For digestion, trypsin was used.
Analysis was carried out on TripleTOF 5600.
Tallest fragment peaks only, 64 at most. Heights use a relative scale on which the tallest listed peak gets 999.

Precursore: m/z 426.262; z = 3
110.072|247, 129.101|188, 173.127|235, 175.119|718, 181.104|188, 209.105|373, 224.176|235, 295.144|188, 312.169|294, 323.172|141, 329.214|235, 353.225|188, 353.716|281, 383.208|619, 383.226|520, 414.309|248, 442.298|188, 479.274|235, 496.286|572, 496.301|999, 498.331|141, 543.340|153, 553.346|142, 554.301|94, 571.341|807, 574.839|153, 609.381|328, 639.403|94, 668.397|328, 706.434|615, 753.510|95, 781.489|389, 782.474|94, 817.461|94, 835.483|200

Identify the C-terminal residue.
Arginine, written R.

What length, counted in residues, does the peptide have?
Its length is 11 residues.

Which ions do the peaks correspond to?
y(4) = 496.301 | b(5) = 571.341 | y(1) = 175.119 | y(3) = 383.208 | y(6) = 706.434 | b(7) = 781.489 | y(5) = 609.381 | b(6) = 668.397 | y(6)++ = 353.716 | a(4) = 414.309 | H immonium = 110.072 | b(2)-H2O = 224.176 | b(3) = 329.214 | y(4)-NH3 = 479.274 | y(7) = 835.483 | b(4) = 442.298 | y(10)++ = 574.839 | y(7)-H2O = 817.461

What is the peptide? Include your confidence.
KLSLEPLIAHR, almost certain

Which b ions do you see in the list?
b3, b4, b5, b6 and b7.

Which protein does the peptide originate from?
Galactitol 1-phosphate 5-dehydrogenase (gatD, P0A9S4, Escherichia coli), residues 310 to 320.

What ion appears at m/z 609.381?
The ion y(5) gives the peak at m/z 609.381; it corresponds to the last 5 residues (LIAHR), charge 1+.

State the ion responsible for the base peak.
The signal at m/z 496.301 is annotated y(4): the last 4 residues (IAHR), charge 1+.